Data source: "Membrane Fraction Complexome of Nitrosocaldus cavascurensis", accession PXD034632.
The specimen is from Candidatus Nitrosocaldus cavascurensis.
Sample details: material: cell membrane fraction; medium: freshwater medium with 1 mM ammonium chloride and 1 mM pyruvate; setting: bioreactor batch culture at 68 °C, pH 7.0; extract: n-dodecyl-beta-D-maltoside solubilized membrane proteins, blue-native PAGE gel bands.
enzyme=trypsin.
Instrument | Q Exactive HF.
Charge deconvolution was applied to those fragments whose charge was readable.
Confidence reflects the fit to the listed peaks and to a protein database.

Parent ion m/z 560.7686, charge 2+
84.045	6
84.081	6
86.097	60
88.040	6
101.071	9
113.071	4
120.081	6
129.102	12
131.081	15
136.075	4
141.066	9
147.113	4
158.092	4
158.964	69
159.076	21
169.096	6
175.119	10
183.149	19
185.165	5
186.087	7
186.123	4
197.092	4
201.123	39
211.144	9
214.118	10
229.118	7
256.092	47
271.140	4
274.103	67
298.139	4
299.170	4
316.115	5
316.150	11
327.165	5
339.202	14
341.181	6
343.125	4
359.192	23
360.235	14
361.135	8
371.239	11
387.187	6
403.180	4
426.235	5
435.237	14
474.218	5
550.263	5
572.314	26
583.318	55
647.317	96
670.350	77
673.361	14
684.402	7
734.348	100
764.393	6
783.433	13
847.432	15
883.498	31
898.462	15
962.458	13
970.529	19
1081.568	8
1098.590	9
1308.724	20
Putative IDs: {"ASDISPDLM(ox)R": "99%"}
Mods: oxidation on M9
Chemical formula: C45H77N13O18S
Theoretical neutral mass: 1119.5230 Da
Error: -0.3 ppm
Explained intensity: 66%
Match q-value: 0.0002
Protein: Putative UDP-glucose 4-epimerase (NCAV_1209, A0A2K5ARV2)
Observed mass: 1119.523 Da
Order taken from the database: A1-S2, L8-M9
Fragment matches: y1 +R (175.119), y3 +LM(ox) (435.237), y4 +D (550.263), y5 +P (647.317), y6 +S (734.348), y7 +I (847.432), y8 +D (962.458), b2 +AS (159.076), b3 +D (274.103), b4 +I (387.187), b5 +S (474.218), y1-NH3 (158.092), y3-CH4SO (371.239), y5-CH4SO (583.318), y6-CH4SO (670.350), y7-CH4SO (783.433), y8-CH4SO (898.462), b2-H2O (141.066), b3-H2O (256.092), a2 (131.081), a4 (359.192), int IS (201.123), int DI (229.118), int SDI-H2O (298.139), int SDI (316.150), int SDIS (403.180), Imm-L/I (86.097), Imm-D (88.040)